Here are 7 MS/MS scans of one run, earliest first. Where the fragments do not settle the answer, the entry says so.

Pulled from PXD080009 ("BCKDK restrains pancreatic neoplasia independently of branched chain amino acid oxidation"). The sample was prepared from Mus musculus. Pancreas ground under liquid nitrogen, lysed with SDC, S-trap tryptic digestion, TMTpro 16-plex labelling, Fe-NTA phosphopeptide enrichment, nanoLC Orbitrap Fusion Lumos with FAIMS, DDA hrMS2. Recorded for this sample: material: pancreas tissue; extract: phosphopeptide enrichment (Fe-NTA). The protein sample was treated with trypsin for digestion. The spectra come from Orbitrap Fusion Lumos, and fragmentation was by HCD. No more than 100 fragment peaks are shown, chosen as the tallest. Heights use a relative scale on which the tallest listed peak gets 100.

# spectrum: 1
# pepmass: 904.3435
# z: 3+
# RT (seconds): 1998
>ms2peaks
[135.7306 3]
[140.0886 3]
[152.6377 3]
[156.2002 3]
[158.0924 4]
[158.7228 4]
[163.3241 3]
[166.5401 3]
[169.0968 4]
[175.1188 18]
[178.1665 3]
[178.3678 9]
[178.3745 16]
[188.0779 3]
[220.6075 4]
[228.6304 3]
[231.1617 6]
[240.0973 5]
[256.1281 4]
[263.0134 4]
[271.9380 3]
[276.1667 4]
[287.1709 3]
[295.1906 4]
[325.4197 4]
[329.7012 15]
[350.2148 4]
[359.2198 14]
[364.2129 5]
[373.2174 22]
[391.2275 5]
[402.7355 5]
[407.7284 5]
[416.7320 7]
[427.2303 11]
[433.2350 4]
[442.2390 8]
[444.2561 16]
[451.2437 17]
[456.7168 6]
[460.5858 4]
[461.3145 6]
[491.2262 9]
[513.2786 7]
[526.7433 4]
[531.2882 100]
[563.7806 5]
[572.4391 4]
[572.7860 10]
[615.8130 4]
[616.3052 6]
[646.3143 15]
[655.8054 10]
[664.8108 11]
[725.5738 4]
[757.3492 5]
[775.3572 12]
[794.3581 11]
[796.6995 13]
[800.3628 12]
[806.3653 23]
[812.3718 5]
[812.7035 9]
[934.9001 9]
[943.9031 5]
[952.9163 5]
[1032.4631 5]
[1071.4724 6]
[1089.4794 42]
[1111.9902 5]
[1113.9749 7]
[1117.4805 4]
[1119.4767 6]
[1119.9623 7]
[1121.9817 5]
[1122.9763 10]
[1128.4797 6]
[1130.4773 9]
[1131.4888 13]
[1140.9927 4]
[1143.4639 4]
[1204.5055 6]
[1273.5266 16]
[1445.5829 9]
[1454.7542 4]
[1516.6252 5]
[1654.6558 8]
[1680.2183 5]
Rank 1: (+304.21)-RQS(+79.97)SS(+79.97)SAGDS(+79.97)DGEQEDSPATR
Posterior probability: 45%
Also possible: (+304.21)-RQS(+79.97)SSS(+79.97)AGDS(+79.97)DGEQEDSPATR (prob. 40%)
Peaks accounted for (top candidate):
| m/z | ion |
|---|---|
| 175.1188 | y(1) |
| 276.1667 | y(2) |
| 444.2561 | y(4) |
| 531.2882 | y(5) |
| 646.3143 | y(6) |
| 775.3572 | y(7) |
| 1032.4631 | y(9) |
| 1089.4794 | y(10) |
| 1204.5055 | y(11) |
| 461.3145 | b(1) |
| 231.1617 | b(1)(2+) |
| 295.1906 | b(2)(2+) |
| 158.0924 | y(1)-17 |
| 427.2303 | y(4)-17 |
| 513.2786 | y(5)-18 |
| 757.3492 | y(7)-18 |
| 1071.4724 | y(10)-18 |
| 1273.5266 | y(12)-98 |
| 1445.5829 | y(14)-98 |
| 1516.6252 | y(15)-98 |
| 329.7012 | b(3)-98(2+) |
| 373.2174 | b(4)-98(2+) |
| 456.7168 | b(5)-98(2+) |
| 169.0968 | internal PA |
| 256.1281 | internal SPA |

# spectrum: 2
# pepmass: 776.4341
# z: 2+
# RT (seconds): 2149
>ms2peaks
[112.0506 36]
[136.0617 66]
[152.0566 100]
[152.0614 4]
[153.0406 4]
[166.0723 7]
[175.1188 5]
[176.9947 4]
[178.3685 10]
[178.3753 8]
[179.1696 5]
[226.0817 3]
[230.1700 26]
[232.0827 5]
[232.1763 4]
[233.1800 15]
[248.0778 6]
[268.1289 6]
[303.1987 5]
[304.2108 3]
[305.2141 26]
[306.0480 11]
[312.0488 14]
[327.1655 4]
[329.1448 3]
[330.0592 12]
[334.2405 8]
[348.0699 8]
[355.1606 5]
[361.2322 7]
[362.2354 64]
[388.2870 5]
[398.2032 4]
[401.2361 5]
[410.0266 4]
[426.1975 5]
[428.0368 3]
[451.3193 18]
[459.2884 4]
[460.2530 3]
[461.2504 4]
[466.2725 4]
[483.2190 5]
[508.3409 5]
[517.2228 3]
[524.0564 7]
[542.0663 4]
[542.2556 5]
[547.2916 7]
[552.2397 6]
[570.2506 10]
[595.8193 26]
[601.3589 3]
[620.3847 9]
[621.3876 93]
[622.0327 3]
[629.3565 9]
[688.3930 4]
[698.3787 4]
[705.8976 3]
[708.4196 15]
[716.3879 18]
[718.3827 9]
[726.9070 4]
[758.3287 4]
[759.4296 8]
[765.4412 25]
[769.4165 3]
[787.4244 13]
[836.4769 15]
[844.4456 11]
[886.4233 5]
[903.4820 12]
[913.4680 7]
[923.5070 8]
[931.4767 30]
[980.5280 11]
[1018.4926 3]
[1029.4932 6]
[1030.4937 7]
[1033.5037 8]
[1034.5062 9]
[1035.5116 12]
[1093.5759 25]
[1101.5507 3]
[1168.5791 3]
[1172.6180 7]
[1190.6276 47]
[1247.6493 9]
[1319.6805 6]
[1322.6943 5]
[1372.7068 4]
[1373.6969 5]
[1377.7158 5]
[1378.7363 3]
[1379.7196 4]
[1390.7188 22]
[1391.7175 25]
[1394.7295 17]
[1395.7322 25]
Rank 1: (+304.21)-GPP(+15.99)GSAGSP(+15.99)GK(+304.21)
Posterior probability: 90%
Peaks accounted for:
| m/z | ion |
|---|---|
| 451.3193 | y(1) |
| 508.3409 | y(2) |
| 621.3876 | y(3) |
| 708.4196 | y(4) |
| 765.4412 | y(5) |
| 836.4769 | y(6) |
| 923.5070 | y(7) |
| 980.5280 | y(8) |
| 1093.5759 | y(9) |
| 547.2916 | y(9)(2+) |
| 1190.6276 | y(10) |
| 595.8193 | y(10)(2+) |
| 362.2354 | b(1) |
| 459.2884 | b(2) |
| 629.3565 | b(4) |
| 716.3879 | b(5) |
| 787.4244 | b(6) |
| 844.4456 | b(7) |
| 931.4767 | b(8) |
| 1101.5507 | b(10) |
| 1172.6180 | y(10)-18 |
| 698.3787 | b(5)-18 |
| 769.4165 | b(6)-18 |
| 913.4680 | b(8)-18 |
| 334.2405 | a(1) |
| 601.3589 | a(4) |
| 688.3930 | a(5) |
| 759.4296 | a(6) |
| 903.4820 | a(8) |
| 268.1289 | internal PP(+15.99)G |
| 329.1448 | internal P(+15.99)GSA |
| 355.1606 | internal PP(+15.99)GS |
| 426.1975 | internal PP(+15.99)GSA |
| 483.2190 | internal PP(+15.99)GSAG |
| 305.2141 | cleaved tag |

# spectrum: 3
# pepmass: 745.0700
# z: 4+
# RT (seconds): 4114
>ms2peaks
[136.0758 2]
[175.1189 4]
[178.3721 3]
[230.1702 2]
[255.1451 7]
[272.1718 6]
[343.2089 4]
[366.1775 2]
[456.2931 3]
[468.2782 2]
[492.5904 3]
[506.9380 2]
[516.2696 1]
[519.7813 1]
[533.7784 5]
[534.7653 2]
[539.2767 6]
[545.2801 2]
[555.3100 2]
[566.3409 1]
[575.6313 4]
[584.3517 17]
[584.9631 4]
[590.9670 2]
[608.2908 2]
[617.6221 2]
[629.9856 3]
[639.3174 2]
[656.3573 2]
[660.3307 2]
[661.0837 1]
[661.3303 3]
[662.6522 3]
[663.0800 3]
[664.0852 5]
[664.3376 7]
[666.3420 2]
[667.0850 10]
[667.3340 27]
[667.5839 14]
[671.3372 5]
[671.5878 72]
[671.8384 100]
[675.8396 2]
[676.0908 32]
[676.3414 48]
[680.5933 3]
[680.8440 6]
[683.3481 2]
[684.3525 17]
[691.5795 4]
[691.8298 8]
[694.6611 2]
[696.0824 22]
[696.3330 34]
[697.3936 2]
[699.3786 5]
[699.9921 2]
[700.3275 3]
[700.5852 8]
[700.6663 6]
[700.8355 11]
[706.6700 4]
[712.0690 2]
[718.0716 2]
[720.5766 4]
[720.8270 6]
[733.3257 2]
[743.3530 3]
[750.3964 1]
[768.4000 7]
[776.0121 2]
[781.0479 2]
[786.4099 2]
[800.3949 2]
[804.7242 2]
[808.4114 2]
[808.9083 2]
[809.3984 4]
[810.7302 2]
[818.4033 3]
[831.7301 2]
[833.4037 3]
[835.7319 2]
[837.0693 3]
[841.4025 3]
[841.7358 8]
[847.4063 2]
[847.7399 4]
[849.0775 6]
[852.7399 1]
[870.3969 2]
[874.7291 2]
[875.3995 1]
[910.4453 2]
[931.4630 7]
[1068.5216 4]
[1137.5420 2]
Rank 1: (+304.21)-YSEPERPSS(+79.97)RAS(+79.97)HYS(+79.97)DQLAPR
Posterior probability: 55%
Also possible: (+304.21)-YSEPERPS(+79.97)SRAS(+79.97)HYS(+79.97)DQLAPR (prob. 35%); (+304.21)-YSEPERPS(+79.97)S(+79.97)RASHYS(+79.97)DQLAPR (prob. 10%)
Peaks accounted for (top candidate):
| m/z | ion |
|---|---|
| 175.1189 | y(1) |
| 272.1718 | y(2) |
| 343.2089 | y(3) |
| 456.2931 | y(4) |
| 584.3517 | y(5) |
| 699.3786 | y(6) |
| 468.2782 | b(1) |
| 555.3100 | b(2) |
| 684.3525 | b(3) |
| 910.4453 | b(5) |
| 533.7784 | b(6)(2+) |
| 255.1451 | y(2)-17 |
| 768.4000 | y(7)-98 |
| 931.4630 | y(8)-98 |
| 1068.5216 | y(9)-98 |
| 534.7653 | y(9)-98(2+) |
| 666.3420 | b(3)-18 |
| 660.3307 | b(9)-98(2+) |
| 656.3573 | a(3) |
| 720.5766 | precursor-98(4+) |
| 136.0758 | imm Y |
| 720.8270 | precursor-98(4+) 13C |

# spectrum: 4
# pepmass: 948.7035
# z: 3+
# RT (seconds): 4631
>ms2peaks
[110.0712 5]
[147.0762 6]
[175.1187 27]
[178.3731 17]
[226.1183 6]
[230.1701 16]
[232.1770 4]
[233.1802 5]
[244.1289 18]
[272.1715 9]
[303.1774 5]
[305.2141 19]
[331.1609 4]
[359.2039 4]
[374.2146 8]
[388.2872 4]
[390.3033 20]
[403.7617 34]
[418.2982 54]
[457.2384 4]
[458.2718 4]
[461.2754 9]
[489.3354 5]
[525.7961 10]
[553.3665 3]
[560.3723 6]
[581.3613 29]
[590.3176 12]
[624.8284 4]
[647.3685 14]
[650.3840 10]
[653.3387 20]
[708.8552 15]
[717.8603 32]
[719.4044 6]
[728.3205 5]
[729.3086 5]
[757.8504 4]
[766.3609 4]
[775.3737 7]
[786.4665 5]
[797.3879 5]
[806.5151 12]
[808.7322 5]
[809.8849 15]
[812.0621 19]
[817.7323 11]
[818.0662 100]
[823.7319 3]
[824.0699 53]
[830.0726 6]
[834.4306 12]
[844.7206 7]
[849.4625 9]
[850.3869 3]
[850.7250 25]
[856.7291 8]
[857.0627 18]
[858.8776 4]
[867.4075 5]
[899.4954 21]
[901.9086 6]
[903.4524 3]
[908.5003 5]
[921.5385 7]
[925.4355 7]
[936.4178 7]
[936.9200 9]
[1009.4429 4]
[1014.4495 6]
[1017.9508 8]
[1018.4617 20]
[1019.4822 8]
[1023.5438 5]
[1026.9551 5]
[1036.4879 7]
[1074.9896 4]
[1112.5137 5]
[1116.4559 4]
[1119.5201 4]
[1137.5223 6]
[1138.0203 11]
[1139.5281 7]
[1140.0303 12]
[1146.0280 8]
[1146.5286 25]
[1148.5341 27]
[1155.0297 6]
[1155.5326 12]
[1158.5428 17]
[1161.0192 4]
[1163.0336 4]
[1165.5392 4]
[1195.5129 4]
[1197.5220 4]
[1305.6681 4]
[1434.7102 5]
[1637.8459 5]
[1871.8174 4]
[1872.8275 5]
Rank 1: (+304.21)-IYS(+79.97)S(+79.97)DS(+79.97)DEGS(+79.97)EEDK(+304.21)AQR
Posterior probability: 98%
Peaks accounted for:
| m/z | ion |
|---|---|
| 175.1187 | y(1) |
| 303.1774 | y(2) |
| 374.2146 | y(3) |
| 806.5151 | y(4) |
| 403.7617 | y(4)(2+) |
| 921.5385 | y(5) |
| 461.2754 | y(5)(2+) |
| 525.7961 | y(6)(2+) |
| 590.3176 | y(7)(2+) |
| 418.2982 | b(1) |
| 581.3613 | b(2) |
| 624.8284 | y(8)-98(2+) |
| 1305.6681 | y(9)-98 |
| 653.3387 | y(9)-98(2+) |
| 1434.7102 | y(10)-98 |
| 717.8603 | y(10)-98(2+) |
| 757.8504 | y(10)-18(2+) |
| 775.3737 | y(11)-98(2+) |
| 858.8776 | y(12)-98(2+) |
| 650.3840 | b(3)-98 |
| 390.3033 | a(1) |
| 553.3665 | a(2) |
| 305.2141 | cleaved tag |

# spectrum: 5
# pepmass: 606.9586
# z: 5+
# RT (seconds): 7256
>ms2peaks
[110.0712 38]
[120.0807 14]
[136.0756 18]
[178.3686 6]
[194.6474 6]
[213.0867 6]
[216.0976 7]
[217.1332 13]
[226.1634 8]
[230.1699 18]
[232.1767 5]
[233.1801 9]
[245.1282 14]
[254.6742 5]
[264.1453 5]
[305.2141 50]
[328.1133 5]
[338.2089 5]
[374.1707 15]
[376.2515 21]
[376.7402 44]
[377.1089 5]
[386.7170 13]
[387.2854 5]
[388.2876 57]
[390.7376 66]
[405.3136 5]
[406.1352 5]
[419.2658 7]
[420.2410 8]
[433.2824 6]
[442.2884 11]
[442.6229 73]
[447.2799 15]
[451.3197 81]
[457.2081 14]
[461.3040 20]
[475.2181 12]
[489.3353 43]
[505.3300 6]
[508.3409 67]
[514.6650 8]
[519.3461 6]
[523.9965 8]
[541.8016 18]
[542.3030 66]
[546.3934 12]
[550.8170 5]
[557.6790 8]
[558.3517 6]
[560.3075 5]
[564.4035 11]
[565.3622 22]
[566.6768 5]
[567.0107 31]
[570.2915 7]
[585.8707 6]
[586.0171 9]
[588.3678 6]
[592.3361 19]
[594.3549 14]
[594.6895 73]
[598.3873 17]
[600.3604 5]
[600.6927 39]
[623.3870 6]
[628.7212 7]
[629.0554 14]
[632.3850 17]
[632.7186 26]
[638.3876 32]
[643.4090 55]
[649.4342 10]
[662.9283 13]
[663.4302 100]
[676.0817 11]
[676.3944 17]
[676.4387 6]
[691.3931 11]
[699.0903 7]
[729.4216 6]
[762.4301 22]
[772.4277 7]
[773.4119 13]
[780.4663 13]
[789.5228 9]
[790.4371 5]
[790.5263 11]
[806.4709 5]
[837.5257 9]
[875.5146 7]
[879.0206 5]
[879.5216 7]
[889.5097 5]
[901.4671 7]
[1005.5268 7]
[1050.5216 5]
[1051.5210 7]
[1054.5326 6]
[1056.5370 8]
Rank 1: (+304.21)-ALPGHLK(+304.21)PFETLLSQN(-17.03)QGGK(+304.21)
Posterior probability: 40%
Also possible: (+304.21)-ALPGHLK(+304.21)PFETLLSQNQ(-17.03)GGK(+304.21) (prob. 35%)
Peaks accounted for (top candidate):
| m/z | ion |
|---|---|
| 451.3197 | y(1) |
| 226.1634 | y(1)(2+) |
| 508.3409 | y(2) |
| 254.6742 | y(2)(2+) |
| 565.3622 | y(3) |
| 790.4371 | y(5) |
| 1005.5268 | y(7) |
| 376.2515 | b(1) |
| 489.3353 | b(2) |
| 643.4090 | b(4) |
| 780.4663 | b(5) |
| 390.7376 | b(5)(2+) |
| 447.2799 | b(6)(2+) |
| 663.4302 | b(7)(2+) |
| 442.6229 | b(7)(3+) |
| 523.9965 | b(9)(3+) |
| 567.0107 | b(10)(3+) |
| 600.6927 | b(11)(3+) |
| 638.3876 | b(12)(3+) |
| 676.0817 | b(13)(3+) |
| 676.3944 | y(4)-17 |
| 773.4119 | y(5)-17 |
| 901.4671 | y(6)-17 |
| 216.0976 | internal SQ |
| 217.1332 | internal PF-28 |
| 245.1282 | internal PF |
| 374.1707 | internal PFE |
| 475.2181 | internal PFET |
| 546.3934 | internal LK(+304.21) |
| 806.4709 | internal K(+304.21)PFE |
| 837.5257 | internal PGHLK(+304.21) |
| 110.0712 | imm H |
| 120.0807 | imm F |
| 305.2141 | cleaved tag |

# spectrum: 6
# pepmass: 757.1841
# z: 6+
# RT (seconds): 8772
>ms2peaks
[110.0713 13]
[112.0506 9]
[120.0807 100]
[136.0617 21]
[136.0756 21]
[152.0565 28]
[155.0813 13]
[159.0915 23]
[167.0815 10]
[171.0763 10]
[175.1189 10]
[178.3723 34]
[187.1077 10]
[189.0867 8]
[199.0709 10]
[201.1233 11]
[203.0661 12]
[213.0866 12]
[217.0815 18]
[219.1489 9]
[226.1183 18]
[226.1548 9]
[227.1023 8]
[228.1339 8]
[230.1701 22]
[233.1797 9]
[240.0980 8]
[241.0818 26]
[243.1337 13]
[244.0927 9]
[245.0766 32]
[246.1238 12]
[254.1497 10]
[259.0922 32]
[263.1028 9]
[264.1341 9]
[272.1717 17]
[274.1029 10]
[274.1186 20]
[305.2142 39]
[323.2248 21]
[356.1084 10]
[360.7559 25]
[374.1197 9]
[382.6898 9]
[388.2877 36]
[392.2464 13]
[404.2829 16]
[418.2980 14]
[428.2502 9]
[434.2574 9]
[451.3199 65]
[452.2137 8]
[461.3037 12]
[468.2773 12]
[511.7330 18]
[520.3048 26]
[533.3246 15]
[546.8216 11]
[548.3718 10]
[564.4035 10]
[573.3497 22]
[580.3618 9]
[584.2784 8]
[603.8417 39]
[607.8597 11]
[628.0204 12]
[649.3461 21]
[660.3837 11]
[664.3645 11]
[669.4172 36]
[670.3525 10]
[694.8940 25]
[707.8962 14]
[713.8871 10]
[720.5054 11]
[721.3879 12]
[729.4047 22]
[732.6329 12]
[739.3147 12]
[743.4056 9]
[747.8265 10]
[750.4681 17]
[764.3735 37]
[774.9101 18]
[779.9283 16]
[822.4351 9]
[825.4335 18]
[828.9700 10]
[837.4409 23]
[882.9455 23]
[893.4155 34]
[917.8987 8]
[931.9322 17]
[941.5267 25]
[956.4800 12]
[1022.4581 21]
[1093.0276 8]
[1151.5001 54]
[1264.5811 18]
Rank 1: (+304.21)-SQEDEEEISTSPGVSEFVSDAFDTC(+57.02)S(+79.97)LNQEDLRK(+304.21) via the M+1 peak
Posterior probability: 98%
Peaks accounted for:
| m/z | ion |
|---|---|
| 451.3199 | y(1) |
| 720.5054 | y(3) |
| 360.7559 | y(3)(2+) |
| 546.8216 | y(6)(2+) |
| 603.8417 | y(7)(2+) |
| 660.3837 | y(8)(2+) |
| 931.9322 | y(12)(2+) |
| 392.2464 | b(1) |
| 520.3048 | b(2) |
| 649.3461 | b(3) |
| 764.3735 | b(4) |
| 893.4155 | b(5) |
| 1022.4581 | b(6) |
| 1151.5001 | b(7) |
| 1264.5811 | b(8) |
| 694.8940 | y(9)-98(2+) |
| 774.9101 | y(10)-98(2+) |
| 825.4335 | y(11)-98(2+) |
| 882.9455 | y(12)-98(2+) |
| 956.4800 | y(13)-98(2+) |
| 1093.0276 | y(16)-98(2+) |
| 254.1497 | internal PGV |
| 274.1029 | internal SDA |
| 356.1084 | internal EDE-18 |
| 374.1197 | internal EDE |
| 120.0807 | imm F |
| 305.2142 | cleaved tag |

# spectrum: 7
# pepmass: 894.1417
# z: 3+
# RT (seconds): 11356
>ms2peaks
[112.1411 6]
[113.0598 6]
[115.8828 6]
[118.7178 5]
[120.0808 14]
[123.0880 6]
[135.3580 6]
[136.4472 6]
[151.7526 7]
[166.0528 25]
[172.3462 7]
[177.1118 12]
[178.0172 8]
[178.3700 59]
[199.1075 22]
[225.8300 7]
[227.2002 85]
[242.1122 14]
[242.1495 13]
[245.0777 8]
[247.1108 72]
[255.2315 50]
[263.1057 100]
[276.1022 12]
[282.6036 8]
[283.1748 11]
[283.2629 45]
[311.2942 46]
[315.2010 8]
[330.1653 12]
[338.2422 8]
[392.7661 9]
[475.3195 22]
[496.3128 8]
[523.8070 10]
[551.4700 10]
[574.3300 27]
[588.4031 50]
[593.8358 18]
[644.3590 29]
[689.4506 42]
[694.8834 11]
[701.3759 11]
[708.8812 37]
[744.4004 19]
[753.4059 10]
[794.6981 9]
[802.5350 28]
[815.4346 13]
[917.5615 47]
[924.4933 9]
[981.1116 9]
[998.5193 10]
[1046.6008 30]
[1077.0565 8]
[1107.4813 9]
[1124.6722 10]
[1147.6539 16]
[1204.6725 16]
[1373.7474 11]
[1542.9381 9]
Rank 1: (+304.21)-AVLTIDETGTEAAAVTVLQMVPM(+15.99)
Posterior probability: 65%
Also possible: (+304.21)-AVLTIDETGTEAAAVTVLQM(+15.99)VPM (prob. 10%); (+304.21)-AVLTIDETGTEAAAVTVLQMVP(+15.99)M (prob. 10%)
Peaks accounted for (top candidate):
| m/z | ion |
|---|---|
| 166.0528 | y(1) |
| 263.1057 | y(2) |
| 475.3195 | b(2) |
| 588.4031 | b(3) |
| 689.4506 | b(4) |
| 802.5350 | b(5) |
| 917.5615 | b(6) |
| 1046.6008 | b(7) |
| 1147.6539 | b(8) |
| 1204.6725 | b(9) |
| 199.1075 | y(2)-64 |
| 242.1495 | internal AAV |
| 330.1653 | internal TID |